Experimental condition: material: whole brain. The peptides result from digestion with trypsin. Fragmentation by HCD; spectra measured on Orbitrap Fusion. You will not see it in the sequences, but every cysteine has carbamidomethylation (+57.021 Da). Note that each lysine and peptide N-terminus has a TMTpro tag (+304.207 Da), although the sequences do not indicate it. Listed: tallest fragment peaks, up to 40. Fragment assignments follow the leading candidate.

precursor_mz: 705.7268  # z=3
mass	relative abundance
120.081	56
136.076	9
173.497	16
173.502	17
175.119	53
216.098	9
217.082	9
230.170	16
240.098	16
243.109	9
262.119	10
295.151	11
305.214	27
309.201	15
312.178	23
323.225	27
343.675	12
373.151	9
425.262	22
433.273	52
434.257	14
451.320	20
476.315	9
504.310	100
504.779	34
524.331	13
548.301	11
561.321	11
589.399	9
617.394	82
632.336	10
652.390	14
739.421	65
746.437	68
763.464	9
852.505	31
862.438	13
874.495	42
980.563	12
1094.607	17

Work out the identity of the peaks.
y1 +R 175.119 | y2 +H 312.178 | y3 +L 425.262 | y4 +V 524.331 | y5 +Q 652.390 | y6 +S 739.421 | y7 +L 852.505 | y8 +Q 980.563 | y9 +N 1094.607 | b1 +Q 433.273 | b2 +A 504.310 | b3 +L 617.394 | b4 +E 746.437 | b5 +Q 874.495 | y2-NH3 295.151 | a2 476.315 | a3 589.399 | internal-SQ 216.098 | internal-NQ 243.109 | internal-FN 262.119 | imm F 120.081 | cleaved tag 305.214

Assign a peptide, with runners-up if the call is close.
QALEQFNQLSQVLHR
Estimated confidence: firm

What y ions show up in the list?
y1, y2, y3, y4, y5, y6, y7, y8 and y9.

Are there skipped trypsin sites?
None were missed.

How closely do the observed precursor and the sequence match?
Compared with the calculated m/z (705.7259), the error amounts to +1.3 ppm.

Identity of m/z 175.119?
The peak at m/z 175.119 is the ion y1, which here means the last residue (R), charge 1+.